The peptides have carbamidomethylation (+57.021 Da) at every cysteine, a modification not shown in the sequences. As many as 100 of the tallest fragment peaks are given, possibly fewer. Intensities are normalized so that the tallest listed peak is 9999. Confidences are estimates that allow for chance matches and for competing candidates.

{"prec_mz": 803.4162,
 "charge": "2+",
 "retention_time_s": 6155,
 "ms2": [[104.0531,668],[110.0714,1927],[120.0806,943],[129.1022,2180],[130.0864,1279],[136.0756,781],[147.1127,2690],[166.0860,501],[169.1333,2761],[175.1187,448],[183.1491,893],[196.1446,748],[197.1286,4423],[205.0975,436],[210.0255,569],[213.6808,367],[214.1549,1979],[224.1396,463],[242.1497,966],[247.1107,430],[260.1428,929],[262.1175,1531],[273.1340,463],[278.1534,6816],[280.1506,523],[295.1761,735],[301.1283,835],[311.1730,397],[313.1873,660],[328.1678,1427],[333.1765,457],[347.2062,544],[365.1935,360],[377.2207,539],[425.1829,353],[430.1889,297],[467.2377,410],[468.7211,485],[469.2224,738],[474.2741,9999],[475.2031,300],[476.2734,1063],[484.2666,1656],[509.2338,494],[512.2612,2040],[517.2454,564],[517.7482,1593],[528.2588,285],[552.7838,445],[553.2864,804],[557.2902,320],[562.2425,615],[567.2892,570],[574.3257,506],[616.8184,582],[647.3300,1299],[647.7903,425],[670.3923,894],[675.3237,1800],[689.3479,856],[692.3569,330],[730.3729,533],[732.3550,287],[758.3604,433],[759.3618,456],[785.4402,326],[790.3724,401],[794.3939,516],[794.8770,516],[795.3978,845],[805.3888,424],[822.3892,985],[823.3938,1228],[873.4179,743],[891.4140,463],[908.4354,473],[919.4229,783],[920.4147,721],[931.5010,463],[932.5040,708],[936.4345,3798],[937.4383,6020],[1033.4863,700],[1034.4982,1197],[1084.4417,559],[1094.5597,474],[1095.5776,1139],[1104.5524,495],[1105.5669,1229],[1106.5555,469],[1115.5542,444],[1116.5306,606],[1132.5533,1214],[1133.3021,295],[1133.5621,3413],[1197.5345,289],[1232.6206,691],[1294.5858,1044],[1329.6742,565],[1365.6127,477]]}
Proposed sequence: FGGLHYFNPVPVMK (firm, 99%)
Mods: none; Elemental formula: C78H112N18O17S; Precursor error: +0.3 ppm; Bond coverage: 11 of 13; Protein match: Hydroxyacyl-coenzyme A dehydrogenase, mitochondrial (DPMN_035721, A0A9D4RN86); Position in protein: 161-174; Measured neutral mass: 1604.818 Da
Fragment ions:
ion	m/z
y1+	147.1127
y2+	278.1534
y3+	377.2207
y4+	474.2741
y6+	670.3923
y8+	931.5010
y9+	1094.5597
b2+	205.0975
b3+	262.1175
b5+	512.2612
b6+	675.3237
b7+	822.3892
b8+	936.4345
b8++	468.7211
b9+	1033.4863
b9++	517.2454
b10+	1132.5533
y1-H2O+	129.1022
y1-NH3+	130.0864
y2-H2O+	260.1428
a5+	484.2666
a6+	647.3300
a7+	794.3939
a8+	908.4354
internal-NPV	311.1730
internal-PVM	328.1678
internal-GGLH	365.1935
internal-YFN	425.1829
internal-HYFN	562.2425
M immonium	104.0531
H immonium	110.0714
F immonium	120.0806
Y immonium	136.0756

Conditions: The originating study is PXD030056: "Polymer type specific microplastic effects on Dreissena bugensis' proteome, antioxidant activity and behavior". The sample material stems from Dreissena rostriformis bugensis. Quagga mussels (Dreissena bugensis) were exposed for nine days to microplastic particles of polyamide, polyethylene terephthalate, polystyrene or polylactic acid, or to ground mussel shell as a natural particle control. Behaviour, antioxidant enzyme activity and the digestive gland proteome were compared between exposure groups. Sample conditions: material: digestive gland. The peptides come from proteins digested with trypsin. For these measurements the instrument was Q Exactive HF-X.